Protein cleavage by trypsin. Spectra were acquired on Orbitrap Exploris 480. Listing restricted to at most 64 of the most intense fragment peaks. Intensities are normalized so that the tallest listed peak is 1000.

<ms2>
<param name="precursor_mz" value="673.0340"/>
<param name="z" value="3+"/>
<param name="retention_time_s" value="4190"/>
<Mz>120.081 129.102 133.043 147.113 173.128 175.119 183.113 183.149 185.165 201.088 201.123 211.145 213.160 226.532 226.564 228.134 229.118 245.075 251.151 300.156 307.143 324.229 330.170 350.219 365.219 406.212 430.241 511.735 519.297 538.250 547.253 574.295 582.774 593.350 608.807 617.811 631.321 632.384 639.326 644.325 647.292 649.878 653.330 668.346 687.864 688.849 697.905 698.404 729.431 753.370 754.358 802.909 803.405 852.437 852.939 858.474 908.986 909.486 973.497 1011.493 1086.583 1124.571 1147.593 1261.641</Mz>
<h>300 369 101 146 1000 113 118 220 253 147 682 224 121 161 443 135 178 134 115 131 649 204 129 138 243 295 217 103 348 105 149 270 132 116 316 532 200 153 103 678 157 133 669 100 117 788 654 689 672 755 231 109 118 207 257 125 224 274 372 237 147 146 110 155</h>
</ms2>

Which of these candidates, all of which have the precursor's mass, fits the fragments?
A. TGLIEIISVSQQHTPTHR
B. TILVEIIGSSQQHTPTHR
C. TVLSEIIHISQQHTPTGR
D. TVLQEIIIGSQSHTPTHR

Answer: C
In terms of matched b and y ions, the counts are 2 for A, 1 for B, 11 for C and 4 for D.

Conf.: confident
Assignments: 173.128 is a2, 175.119 is y1, 183.113 is b2-H2O, 201.123 is b2, 430.241 is y4, 631.321 is y11(2+), 668.346 is y6, 687.864 is y12(2+), 852.437 is y15(2+), 852.939 is y15(2+) iso1, 908.986 is y16(2+), 909.486 is y16(2+) iso1, 1011.493 is y9, 1124.571 is y10, 1261.641 is y11